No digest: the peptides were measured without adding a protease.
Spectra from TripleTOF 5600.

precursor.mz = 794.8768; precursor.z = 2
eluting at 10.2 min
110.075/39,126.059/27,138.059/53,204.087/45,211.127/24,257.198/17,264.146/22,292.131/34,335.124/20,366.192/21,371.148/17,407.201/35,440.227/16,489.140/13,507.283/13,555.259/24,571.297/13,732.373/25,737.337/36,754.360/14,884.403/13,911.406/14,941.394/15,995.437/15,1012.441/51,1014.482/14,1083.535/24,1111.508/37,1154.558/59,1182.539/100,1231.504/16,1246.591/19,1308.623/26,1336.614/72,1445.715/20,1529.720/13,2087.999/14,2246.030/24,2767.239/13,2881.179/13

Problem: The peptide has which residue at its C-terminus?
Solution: Residue: proline (P).

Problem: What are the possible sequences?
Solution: ARPDDEEGAAVAPGHP
Reliability: very strong

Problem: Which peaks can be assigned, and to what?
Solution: y4+ (407.201) | b4+ (440.227) | b5+ (555.259) | b9+ (941.394) | b10+ (1012.441) | b11+ (1111.508) | b12+ (1182.539) | b14+ (1336.614) | b15++ (737.337) | a12+ (1154.558) | a14+ (1308.623) | DDEE internal (489.140)

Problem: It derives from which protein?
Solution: Choline/ethanolamine transporter FLVCR1 (FLVCR1, Q9Y5Y0), residues 2 to 17.

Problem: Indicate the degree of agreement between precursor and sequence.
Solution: Against the calculated m/z of 794.8712, the error is +7.1 ppm.